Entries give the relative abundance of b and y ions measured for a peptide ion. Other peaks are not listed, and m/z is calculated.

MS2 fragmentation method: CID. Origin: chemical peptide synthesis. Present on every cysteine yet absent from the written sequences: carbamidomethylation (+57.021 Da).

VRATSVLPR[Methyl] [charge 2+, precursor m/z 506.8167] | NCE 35
189.135 [14] y1
256.177 [20] b2
286.187 [17] y2
293.190 [3] y5(2+)
307.685 [1] b6(2+)
327.214 [4] b3
399.271 [16] y3
412.753 [1] b8(2+)
428.262 [5] b4
457.283 [8] y8(2+)
498.340 [87] y4
515.294 [2] b5
585.372 [23] y5
614.362 [16] b6
686.420 [28] y6
727.446 [92] b7
757.457 [100] y7
824.499 [21] b8

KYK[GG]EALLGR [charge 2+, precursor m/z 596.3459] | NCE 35
175.119 [3] y1
232.140 [18] y2
292.166 [12] b2
332.177 [1] b4(2+)
345.224 [27] y3
424.237 [2] b6(2+)
450.767 [19] y7(2+)
458.309 [25] y4
480.779 [1] b7(2+)
509.290 [2] b8(2+)
529.346 [62] y5
532.298 [100] y8(2+)
534.303 [21] b3
658.388 [88] y6
663.346 [17] b4
734.383 [6] b5
847.467 [18] b6
900.526 [100] y7
960.551 [21] b7
1017.573 [8] b8
1063.589 [82] y8

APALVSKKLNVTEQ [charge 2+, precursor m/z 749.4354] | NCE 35
240.134 [6] b3
276.119 [2] y2
353.218 [18] b4
377.167 [8] y3
452.287 [19] b5
454.800 [2] b9(2+)
476.235 [5] y4
511.821 [3] b10(2+)
539.319 [7] b6
561.356 [9] b11(2+)
573.330 [6] y10(2+)
590.278 [9] y5
611.880 [11] b12(2+)
629.872 [22] y11(2+)
665.390 [11] y12(2+)
667.414 [39] b7
676.401 [100] b13(2+)
703.362 [8] y6
713.917 [24] y13(2+)
795.509 [8] b8
831.457 [19] y7
908.593 [22] b9
959.552 [16] y8
1022.636 [14] b10
1046.584 [47] y9
1121.704 [35] b11
1145.652 [29] y10
1222.752 [11] b12
1258.737 [5] y11
1329.774 [4] y12
1351.794 [13] b13